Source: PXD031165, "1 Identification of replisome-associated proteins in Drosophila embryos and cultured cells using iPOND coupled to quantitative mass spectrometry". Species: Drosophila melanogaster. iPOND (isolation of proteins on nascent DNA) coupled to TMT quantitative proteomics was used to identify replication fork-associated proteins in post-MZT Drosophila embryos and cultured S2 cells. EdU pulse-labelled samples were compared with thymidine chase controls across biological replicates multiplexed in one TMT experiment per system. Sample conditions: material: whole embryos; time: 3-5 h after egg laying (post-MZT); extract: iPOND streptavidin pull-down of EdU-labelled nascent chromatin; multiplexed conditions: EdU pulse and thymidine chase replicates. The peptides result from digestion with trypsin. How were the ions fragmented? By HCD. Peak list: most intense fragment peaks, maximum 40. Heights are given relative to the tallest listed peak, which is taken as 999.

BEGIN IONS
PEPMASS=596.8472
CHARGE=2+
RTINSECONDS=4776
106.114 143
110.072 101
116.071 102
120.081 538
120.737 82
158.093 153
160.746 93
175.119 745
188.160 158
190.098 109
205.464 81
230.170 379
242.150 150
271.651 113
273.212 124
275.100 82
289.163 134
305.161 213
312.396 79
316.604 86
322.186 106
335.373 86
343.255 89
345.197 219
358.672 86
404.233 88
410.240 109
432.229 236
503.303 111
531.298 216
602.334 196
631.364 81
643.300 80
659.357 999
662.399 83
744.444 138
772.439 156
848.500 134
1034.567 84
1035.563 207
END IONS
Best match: [+229.1629]-DSVAGLVFR
ID confidence: 99%
Other candidates: none
PTMs: a TMT 6/10/11-plex tag on the N-terminus | Elemental formula: C51[13C]4H90N13[15N]O15 | Precursor mass error: -1.4 ppm | Bond coverage: 8 of 8 | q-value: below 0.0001 | Protein match: LD17611p (U3-55K, Q8MSW9) | Residues: 257-265 | Observed mass: 1191.680 Da | Order not shown by the fragments: none
Peak annotations:
b5: 659.36
y1: 175.12
imm F: 120.08
intact tag: 230.17
b2: 432.23
b1: 345.20
b3: 531.30
y2-NH3: 305.16
b4: 602.33
b6: 772.44
y1-NH3: 158.09
int(AGL): 242.15
y7-NH3: 744.44
y8: 848.50
a3: 503.30
y2: 322.19
a2: 404.23
y6: 662.40
a5: 631.36